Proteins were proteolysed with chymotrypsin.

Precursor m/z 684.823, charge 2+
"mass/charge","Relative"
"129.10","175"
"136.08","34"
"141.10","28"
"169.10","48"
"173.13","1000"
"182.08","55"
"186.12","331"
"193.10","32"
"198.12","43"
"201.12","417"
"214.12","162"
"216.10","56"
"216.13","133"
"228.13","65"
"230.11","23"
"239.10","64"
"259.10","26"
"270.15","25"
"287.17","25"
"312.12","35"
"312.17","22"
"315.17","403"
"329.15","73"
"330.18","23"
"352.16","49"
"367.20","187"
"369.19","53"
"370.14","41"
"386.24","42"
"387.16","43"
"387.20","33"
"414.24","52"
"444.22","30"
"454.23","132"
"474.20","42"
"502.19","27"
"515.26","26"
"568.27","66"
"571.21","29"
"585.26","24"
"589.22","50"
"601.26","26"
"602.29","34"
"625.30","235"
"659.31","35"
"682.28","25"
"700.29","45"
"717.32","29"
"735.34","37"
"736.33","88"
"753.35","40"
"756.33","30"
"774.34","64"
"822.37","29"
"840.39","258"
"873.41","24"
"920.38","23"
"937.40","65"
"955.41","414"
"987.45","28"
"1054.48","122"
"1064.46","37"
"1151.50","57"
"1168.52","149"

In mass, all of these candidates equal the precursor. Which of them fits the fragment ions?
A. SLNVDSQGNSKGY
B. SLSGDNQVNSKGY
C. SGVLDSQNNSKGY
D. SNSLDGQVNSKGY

Answer: A

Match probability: 0.99
Matched peaks:
- y1, 182.08
- y2, 239.10
- y3, 367.20
- y4, 454.23
- y5, 568.27
- y6, 625.30
- y7, 753.35
- y8, 840.39
- y9, 955.41
- y10, 1054.48
- y11, 1168.52
- b2, 201.12
- b3, 315.17
- b4, 414.24
- y7-H2O, 735.34
- y7-NH3, 736.33
- y8-H2O, 822.37
- y9-H2O, 937.40
- y11-NH3, 1151.50
- a2, 173.13
- a3, 287.17
- a4, 386.24
- int(KG), 186.12
- int(SK-H2O), 198.12
- int(NV), 214.12
- int(SQ), 216.10
- int(SK), 216.13
- int(LN), 228.13
- int(GNS), 259.10
- int(NSK-H2O), 312.17
- int(NVD), 329.15
- int(NSK), 330.18
- int(SQGN), 387.16
- int(GNSK), 387.20
- Y immonium, 136.08